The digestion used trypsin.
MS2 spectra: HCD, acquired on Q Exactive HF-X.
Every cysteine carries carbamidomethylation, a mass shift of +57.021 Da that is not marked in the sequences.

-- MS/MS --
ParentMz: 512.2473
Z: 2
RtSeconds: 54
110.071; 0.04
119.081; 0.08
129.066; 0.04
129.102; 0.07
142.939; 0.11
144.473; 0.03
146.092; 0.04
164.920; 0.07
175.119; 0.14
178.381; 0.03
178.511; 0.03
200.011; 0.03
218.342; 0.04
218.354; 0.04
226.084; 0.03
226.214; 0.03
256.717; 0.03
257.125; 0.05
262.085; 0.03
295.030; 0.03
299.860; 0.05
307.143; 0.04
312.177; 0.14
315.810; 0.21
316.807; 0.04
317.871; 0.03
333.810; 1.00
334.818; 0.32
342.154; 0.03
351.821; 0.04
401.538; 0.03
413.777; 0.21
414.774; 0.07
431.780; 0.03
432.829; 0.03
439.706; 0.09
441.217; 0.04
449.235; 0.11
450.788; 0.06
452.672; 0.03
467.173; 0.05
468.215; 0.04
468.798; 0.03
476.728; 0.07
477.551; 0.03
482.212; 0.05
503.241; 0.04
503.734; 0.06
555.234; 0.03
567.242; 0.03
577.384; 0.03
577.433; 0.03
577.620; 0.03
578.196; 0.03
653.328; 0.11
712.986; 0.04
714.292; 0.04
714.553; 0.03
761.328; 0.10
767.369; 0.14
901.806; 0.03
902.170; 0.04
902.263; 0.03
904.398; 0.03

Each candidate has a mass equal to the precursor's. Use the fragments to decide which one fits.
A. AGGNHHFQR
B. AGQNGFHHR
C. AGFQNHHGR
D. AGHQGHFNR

The answer is AGQNGFHHR, option B. Matches among the b and y ions: 3 for A, 8 for B, 3 for C and 3 for D.

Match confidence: almost certain, 99%
Marked peaks: imm(H) = 110.071, b2 = 129.066, y1 = 175.119, b3 = 257.125, y2 = 312.177, internal GFH = 342.154, y7-NH3^2 = 439.706, y3 = 449.235, y8-NH3^2 = 468.215, y8^2 = 476.728, parent-H2O^2 = 503.241, parent-NH3^2 = 503.734, y5 = 653.328, y6 = 767.369